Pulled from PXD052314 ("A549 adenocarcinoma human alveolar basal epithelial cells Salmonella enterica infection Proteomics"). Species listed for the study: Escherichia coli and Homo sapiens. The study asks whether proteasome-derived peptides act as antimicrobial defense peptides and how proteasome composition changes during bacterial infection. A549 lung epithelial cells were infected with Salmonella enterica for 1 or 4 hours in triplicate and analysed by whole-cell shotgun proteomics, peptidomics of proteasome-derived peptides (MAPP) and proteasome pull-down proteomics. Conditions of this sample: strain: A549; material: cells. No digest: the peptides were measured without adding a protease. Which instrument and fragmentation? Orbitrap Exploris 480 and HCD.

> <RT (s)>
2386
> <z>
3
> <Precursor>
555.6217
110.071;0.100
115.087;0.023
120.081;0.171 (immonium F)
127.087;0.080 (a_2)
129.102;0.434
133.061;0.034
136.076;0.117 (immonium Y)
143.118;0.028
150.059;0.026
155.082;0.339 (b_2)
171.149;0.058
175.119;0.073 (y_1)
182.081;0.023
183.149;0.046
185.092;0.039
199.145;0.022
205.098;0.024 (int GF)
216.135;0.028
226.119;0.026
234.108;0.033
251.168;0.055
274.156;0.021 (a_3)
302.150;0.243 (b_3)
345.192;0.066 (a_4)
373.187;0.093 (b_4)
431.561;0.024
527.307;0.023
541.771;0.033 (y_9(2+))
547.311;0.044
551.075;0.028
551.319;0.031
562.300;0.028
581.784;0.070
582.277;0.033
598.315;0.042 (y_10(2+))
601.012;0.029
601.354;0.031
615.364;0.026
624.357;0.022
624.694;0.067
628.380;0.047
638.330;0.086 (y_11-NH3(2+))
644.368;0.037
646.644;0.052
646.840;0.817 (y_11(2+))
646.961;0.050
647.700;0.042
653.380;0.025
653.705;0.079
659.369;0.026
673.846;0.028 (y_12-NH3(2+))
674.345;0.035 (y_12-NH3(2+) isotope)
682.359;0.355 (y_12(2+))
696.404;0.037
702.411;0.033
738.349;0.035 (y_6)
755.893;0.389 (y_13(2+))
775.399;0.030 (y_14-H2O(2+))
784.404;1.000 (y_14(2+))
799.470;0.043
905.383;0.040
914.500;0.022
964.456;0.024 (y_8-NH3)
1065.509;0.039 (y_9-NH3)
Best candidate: PGFAPLTSRGSQQYR
Confidence in the match: 99%
Also possible: nothing close
Modified residues: none
Monoisotopic mass: 1663.8431 Da
Intensity explained: 68%
Backbone bonds with an ion: 8 of 14
Residues the ladder does not order: T7-R9, G10-Y14